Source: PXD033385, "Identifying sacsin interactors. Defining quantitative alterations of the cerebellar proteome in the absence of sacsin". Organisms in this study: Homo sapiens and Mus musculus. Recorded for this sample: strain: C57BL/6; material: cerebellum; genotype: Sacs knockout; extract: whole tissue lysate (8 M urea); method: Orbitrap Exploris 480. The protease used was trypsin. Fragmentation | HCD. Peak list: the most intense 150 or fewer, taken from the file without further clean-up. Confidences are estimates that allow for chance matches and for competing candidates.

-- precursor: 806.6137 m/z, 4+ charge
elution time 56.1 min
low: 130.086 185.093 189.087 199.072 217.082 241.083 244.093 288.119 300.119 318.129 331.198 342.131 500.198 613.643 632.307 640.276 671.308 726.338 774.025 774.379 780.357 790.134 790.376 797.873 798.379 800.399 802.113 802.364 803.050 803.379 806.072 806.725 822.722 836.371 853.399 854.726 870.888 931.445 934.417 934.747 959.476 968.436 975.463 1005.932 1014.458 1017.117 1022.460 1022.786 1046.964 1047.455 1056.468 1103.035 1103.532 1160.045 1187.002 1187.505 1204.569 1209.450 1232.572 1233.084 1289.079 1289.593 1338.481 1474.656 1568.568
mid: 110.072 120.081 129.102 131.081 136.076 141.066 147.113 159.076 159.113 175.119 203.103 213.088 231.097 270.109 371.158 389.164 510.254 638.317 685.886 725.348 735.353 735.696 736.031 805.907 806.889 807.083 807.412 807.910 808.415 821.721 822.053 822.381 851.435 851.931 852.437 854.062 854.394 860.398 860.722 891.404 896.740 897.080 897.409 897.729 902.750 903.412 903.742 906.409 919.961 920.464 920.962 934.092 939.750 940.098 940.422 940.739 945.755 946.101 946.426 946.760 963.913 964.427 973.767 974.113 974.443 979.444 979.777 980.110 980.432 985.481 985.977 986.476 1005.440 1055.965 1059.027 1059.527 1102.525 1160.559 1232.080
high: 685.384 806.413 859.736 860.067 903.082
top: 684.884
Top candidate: ASETEENGSDSFMHSMDPQLERQVETIR, 99%
Chemical formula: C131H207N39O52S2; Theoretical neutral mass: 3222.4194 Da; Precursor error: +2.0 ppm; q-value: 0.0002; Order taken from the database: A1-S2, G8-S9, S15-D17, P18-I27
Ions assigned: 684.884 y11++ | 685.384 y11++ iso1 | 903.082 y23+++ iso1 | 860.067 y22+++ iso1 | 859.736 y22+++ | 979.777 y25+++ iso1 | 851.435 y14++ | 902.750 y23+++ | 860.398 y22+++ iso2 | 979.444 y25+++ | 822.053 y21+++ iso1 | 821.721 y21+++ | 980.110 y25+++ iso2 | 919.961 y15++ | 903.412 y23+++ iso2 | 685.886 y11++ iso2 | 822.381 y21+++ iso2 | 920.464 y15++ iso1 | 270.109 b3-H2O+ | 851.931 y14++ iso1 | 159.076 b2+ | 231.097 internal ET | 945.755 y24+++ | 985.481 y16++ | 131.081 a2+ | 110.072 imm(H) | 985.977 y16++ iso1 | 141.066 b2-H2O+ | 1102.525 y18++ | 903.742 y23+++ iso3 | 120.081 imm(F) | 920.962 y15++ iso2 | 213.088 internal DP | 175.119 y1+ | 852.437 y14++ iso2 | 735.353 y18+++ | 1059.527 y17++ iso1 | 1059.027 y17++ | 389.164 b4+ | 1232.080 y21++ | 203.103 internal ET-CO | 986.476 y16++ iso2 | 371.158 b4-H2O+ | 217.082 internal SE | 199.072 internal SE-H2O | 1232.572 y21++ iso1 | 1022.460 y26+++ | 1103.035 y18++ iso1 | 1022.786 y26+++ iso1 | 185.093 internal DP-CO | 244.093 internal EN | 1103.532 y18++ iso2 | 802.364 parent-NH3++++ | 822.722 y21+++ iso3 | 500.198 b5-H2O+ | 288.119 b3+ | 1289.079 y22++ | 1160.045 y19++ | 189.087 internal SE-CO | 613.643 y15+++ | 318.129 internal SET | 300.119 internal SET-H2O | 802.113 parent-H2O++++